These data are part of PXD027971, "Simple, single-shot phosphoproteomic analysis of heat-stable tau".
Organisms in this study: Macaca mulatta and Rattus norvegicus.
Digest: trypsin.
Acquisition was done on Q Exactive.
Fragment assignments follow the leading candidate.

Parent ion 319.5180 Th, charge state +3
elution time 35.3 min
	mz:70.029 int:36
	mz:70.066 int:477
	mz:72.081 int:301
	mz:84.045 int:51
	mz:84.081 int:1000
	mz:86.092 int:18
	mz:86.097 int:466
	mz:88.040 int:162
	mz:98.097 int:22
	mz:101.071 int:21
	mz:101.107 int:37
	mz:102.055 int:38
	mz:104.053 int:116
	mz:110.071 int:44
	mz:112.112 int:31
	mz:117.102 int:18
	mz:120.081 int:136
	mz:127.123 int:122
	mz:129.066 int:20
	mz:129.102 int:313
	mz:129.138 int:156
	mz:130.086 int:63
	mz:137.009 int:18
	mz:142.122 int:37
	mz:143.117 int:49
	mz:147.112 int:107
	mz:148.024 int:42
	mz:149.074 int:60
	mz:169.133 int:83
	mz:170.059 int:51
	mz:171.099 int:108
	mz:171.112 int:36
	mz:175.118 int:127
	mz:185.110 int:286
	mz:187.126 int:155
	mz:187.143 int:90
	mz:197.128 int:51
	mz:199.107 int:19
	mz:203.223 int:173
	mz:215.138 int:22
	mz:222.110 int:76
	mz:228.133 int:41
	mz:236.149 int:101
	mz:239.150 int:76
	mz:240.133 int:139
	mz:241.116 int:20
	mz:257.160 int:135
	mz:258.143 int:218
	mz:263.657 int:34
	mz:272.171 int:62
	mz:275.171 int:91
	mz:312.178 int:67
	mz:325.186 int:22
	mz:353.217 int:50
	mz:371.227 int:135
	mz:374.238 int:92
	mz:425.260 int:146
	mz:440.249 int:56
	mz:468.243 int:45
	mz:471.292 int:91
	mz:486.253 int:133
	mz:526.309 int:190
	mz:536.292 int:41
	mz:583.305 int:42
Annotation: [(147.112, "y1 +K"), (275.171, "y2 +Q"), (374.238, "y3 +V"), (471.292, "y4 +P"), (236.149, "y4^2"), (258.143, "b2 +KE"), (371.227, "b3 +L"), (486.253, "b4 +D"), (583.305, "b5 +P"), (129.102, "y1-H2O"), (130.086, "y1-NH3"), (257.160, "y2-H2O"), (240.133, "b2-H2O"), (241.116, "b2-NH3"), (353.217, "b3-H2O"), (468.243, "b4-H2O"), (101.107, "a1"), (325.186, "int. PVQ"), (70.066, "imm P"), (72.081, "imm V"), (84.045, "imm E-H2O"), (84.081, "imm K-NH3"), (86.097, "imm L/I"), (88.040, "imm D"), (101.071, "imm Q"), (102.055, "imm E")]
Peptide: KELDPVQK
Estimated probability: 99%
PTMs: none | Formula: C42H73N11O14 | Calculated monoisotopic mass: 955.5338 Da | Bonds covered: 6 of 7 | Observed mass: 955.532 Da | Cleavage: one end was not made by the enzyme | Residues the ladder does not order: K1-E2